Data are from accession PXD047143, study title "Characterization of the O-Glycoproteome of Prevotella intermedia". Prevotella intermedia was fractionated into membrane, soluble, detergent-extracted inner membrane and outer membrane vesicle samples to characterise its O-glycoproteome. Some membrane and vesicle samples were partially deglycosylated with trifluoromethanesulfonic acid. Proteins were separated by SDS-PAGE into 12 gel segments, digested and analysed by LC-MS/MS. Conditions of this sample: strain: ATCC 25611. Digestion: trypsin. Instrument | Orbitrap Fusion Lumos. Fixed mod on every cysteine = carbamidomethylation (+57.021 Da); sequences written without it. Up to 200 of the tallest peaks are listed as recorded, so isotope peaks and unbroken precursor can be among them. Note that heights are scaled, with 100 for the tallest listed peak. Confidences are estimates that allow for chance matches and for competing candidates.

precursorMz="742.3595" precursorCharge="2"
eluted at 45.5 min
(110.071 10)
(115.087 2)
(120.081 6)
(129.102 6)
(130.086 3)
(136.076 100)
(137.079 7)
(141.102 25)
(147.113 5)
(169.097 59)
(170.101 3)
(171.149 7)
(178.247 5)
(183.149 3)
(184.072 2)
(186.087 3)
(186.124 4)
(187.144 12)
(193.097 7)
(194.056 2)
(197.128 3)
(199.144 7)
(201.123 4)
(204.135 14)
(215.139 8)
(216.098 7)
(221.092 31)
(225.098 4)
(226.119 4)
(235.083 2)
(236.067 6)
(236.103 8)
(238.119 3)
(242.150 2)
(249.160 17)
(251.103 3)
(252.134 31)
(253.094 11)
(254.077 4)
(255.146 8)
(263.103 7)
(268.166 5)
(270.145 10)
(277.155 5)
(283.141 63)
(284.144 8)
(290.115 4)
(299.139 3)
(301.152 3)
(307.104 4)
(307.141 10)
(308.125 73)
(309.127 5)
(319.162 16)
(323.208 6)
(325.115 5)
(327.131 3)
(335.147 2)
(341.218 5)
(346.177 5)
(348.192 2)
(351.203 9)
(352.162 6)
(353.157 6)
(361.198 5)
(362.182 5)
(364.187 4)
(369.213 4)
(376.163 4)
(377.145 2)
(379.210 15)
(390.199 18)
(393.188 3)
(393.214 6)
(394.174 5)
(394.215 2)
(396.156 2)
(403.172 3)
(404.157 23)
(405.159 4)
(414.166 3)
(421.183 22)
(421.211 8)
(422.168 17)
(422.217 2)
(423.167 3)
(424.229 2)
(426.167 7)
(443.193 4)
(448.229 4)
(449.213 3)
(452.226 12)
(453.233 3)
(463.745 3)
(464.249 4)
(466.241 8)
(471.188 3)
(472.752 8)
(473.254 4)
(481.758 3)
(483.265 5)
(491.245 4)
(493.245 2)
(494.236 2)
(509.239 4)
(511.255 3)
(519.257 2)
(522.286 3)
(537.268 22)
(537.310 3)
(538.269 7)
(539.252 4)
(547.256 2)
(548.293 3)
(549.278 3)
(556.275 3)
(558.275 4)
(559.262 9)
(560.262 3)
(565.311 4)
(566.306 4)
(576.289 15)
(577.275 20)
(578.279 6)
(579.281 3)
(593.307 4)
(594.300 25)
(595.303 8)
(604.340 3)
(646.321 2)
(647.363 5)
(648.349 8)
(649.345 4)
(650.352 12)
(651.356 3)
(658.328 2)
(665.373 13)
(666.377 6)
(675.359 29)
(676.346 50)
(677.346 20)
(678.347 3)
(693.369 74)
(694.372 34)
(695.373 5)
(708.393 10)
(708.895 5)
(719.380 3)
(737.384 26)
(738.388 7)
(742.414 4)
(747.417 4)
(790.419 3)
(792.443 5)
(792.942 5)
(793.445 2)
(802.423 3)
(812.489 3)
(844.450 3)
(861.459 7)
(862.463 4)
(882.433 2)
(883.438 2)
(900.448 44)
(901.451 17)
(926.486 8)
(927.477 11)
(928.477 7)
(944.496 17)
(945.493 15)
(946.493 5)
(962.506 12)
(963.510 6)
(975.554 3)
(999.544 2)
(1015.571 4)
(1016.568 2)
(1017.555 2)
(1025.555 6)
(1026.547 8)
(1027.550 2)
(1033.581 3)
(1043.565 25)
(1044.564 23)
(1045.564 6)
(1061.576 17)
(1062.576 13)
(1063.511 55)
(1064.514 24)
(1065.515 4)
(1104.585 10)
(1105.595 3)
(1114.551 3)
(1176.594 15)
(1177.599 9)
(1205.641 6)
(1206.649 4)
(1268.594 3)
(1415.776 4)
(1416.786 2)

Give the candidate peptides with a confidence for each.
1. SGYIYYSLFAN(+0.98)GK: confident, 99%

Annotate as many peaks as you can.
immonium F at 120.081, y1-H2O at 129.102, y1-NH3 at 130.086, immonium Y at 136.076, immonium Y iso1 at 137.079, y1 at 147.113, y2-H2O at 186.124, y2 at 204.135, b3-H2O at 290.115, y3-H2O at 301.152, b3 at 308.125, b3 iso1 at 309.127, y3 at 319.162, YSL-H2O internal at 346.177, SLF internal at 348.192, YSL internal at 364.187, y4 at 390.199, a4 at 393.214, a4 iso1 at 394.215, YYS-H2O internal at 396.156, YYS internal at 414.166, b4 at 421.211, b4 iso1 at 422.217, YSLF internal at 511.255, y5 at 537.268, y5 iso1 at 538.269, y6 at 650.352, y6 iso1 at 651.356, y7-H2O at 719.380, y7 at 737.384, y7 iso1 at 738.388, y8-H2O at 882.433, y8-H2O iso1 at 883.438, y8 at 900.448, y8 iso1 at 901.451, y9 at 1063.511, y9 iso1 at 1064.514, y9 iso2 at 1065.515, y10 at 1176.594, y10 iso1 at 1177.599

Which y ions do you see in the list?
y1, y2, y3, y4, y5, y6, y7, y8, y9 and y10.

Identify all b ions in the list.
b3 and b4.

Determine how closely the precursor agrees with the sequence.
Calculated m/z: 742.3588; error: +0.9 ppm.